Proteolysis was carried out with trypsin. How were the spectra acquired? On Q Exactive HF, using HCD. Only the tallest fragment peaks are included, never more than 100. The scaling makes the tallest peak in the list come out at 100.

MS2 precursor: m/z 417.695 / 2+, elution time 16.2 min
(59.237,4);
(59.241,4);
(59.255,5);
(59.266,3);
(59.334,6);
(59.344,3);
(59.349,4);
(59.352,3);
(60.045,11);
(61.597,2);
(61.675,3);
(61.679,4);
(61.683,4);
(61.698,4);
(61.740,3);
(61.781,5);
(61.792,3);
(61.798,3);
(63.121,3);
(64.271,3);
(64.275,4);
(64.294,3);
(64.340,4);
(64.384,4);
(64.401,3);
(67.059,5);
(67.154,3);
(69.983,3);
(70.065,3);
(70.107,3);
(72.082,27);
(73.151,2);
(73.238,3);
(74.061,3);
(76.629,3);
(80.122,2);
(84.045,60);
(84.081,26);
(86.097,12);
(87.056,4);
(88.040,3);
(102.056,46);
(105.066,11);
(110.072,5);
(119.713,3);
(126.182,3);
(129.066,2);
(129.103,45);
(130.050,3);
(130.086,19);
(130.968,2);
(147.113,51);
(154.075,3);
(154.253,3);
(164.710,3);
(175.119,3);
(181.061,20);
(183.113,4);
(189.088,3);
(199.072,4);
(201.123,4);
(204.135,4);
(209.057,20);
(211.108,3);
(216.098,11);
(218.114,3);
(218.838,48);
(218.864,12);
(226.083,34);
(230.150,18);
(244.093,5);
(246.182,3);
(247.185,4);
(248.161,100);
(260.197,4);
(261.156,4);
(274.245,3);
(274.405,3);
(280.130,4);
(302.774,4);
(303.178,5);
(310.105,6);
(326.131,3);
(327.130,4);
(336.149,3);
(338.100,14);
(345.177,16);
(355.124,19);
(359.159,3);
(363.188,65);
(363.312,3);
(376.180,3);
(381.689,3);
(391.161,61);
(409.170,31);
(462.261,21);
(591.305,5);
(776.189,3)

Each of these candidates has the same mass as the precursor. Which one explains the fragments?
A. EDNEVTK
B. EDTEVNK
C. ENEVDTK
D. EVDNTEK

Option: C; peptide: ENEVDTK. Count the b and y ions that match: 2 for A, 2 for B, 6 for C and 1 for D.

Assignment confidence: firm, 99%
Assignments:
ion	m/z
imm(V)	72.082
imm(T)	74.061
imm(E-H2O)	84.045
imm(K-NH3)	84.081
imm(N)	87.056
imm(D)	88.040
a1	102.056
y1-H2O	129.103
y1-NH3	130.086
y1	147.113
a2	216.098
b2-H2O	226.083
y2-H2O	230.150
b2	244.093
y2	248.161
y3-H2O	345.177
b3-H2O	355.124
y3	363.188
y4	462.261
y5	591.305